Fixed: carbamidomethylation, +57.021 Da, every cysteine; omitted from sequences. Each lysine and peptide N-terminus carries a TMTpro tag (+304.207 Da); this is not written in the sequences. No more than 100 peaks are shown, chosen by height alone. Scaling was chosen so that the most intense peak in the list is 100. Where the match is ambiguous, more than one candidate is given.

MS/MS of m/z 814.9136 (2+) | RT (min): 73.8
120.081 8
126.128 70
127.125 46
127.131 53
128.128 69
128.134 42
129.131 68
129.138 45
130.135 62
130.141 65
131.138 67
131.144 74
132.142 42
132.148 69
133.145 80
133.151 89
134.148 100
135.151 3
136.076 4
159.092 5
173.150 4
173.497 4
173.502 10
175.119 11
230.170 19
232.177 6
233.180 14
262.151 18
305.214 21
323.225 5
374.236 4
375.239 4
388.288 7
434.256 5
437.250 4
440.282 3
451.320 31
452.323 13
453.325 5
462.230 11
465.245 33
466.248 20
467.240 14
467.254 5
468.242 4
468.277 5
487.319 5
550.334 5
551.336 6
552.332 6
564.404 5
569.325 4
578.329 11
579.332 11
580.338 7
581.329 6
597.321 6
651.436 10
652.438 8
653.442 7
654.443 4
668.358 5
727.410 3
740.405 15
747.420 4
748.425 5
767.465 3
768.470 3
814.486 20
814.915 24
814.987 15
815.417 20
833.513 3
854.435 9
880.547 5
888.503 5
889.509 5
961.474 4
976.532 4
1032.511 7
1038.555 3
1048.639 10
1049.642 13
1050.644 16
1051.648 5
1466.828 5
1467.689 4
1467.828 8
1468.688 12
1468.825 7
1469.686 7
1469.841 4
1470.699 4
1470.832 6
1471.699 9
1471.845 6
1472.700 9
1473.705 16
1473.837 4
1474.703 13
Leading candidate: YEAWLAEAESR [very strong, 99%]
Elemental formula: C67[13C]7H110N16[15N]2O23
Calculated mass: 1627.8167 Da
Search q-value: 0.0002
Observed mass: 1627.813 Da
Order not shown by the fragments: L5-A6, A8-E9
What each peak is: 126.128 [tag reporter], 127.125 [tag reporter], 127.131 [tag reporter], 128.128 [tag reporter], 128.134 [tag reporter], 129.131 [tag reporter], 129.138 [tag reporter], 130.135 [tag reporter], 130.141 [tag reporter], 131.138 [tag reporter], 131.144 [tag reporter], 132.142 [tag reporter], 132.148 [tag reporter], 133.145 [tag reporter], 133.151 [tag reporter], 134.148 [tag reporter], 135.151 [tag reporter], 136.076 [immonium Y], 159.092 [immonium W], 175.119 [y1], 262.151 [y2], 305.214 [cleaved tag], 440.282 [a1], 462.230 [y4], 468.277 [b1], 569.325 [a2], 597.321 [b2], 668.358 [b3], 814.915 [p++], 815.417 [p++ iso1], 854.435 [b4], 961.474 [y8], 1032.511 [y9], 1038.555 [b6]

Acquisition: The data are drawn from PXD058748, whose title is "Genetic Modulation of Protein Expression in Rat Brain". The sample derives from Rattus norvegicus. Recorded for this sample: material: whole brain. Cleaved with trypsin. Which instrument and fragmentation? Orbitrap Fusion and HCD.